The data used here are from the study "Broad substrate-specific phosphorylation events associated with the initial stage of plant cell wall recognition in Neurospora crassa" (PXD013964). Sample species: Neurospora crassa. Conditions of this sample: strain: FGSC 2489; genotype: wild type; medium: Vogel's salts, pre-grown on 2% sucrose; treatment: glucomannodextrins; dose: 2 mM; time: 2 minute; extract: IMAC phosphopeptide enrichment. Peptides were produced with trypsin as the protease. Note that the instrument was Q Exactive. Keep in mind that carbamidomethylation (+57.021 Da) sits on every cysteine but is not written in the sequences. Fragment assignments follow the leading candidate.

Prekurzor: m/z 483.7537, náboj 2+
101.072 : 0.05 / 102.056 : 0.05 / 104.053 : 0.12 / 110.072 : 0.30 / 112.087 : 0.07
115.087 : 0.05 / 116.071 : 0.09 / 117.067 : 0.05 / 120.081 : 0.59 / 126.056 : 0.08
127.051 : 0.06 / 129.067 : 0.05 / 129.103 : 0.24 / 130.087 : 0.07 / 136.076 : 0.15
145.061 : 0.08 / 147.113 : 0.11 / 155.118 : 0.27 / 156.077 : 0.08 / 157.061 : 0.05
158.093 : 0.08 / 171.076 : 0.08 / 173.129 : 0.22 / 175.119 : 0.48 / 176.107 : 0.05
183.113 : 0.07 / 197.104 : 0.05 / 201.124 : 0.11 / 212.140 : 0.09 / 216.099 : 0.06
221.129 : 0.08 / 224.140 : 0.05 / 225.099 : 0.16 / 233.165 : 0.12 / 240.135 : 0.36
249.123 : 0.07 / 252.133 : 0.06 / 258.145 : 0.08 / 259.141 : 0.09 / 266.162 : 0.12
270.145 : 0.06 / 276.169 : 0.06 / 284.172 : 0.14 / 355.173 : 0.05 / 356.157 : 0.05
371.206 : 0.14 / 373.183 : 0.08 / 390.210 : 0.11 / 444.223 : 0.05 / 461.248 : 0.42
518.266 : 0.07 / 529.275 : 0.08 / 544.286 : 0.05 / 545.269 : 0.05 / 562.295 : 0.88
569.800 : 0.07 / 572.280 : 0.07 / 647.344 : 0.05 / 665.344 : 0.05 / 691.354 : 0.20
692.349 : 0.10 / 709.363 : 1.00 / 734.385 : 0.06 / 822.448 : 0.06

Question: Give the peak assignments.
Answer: 175.12 = y(1) +R | 276.17 = y(2) +T | 390.21 = y(3) +N | 461.25 = y(4) +A | 562.30 = y(5) +T | 709.36 = y(6) +F | 822.45 = y(7) +I | 145.06 = b(2) +GS | 258.15 = b(3) +I | 158.09 = y(1)-NH3 | 259.14 = y(2)-NH3 | 373.18 = y(3)-NH3 | 444.22 = y(4)-NH3 | 544.29 = y(5)-H2O | 545.27 = y(5)-NH3 | 127.05 = b(2)-H2O | 240.14 = b(3)-H2O | 117.07 = a(2) | 173.13 = internal SI-CO | 183.11 = internal SI-H2O | 201.12 = internal SI | 216.10 = internal NT | 221.13 = internal FT-CO | 249.12 = internal FT | 112.09 = immonium R-NH3 | 120.08 = immonium F

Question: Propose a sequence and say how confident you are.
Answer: GSIFTANTR [confident, 99%]

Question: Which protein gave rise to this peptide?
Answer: 60S ribosomal protein L2 (NCU00413, Q7RVQ9), residues 13 to 21.

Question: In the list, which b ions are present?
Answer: b2 and b3.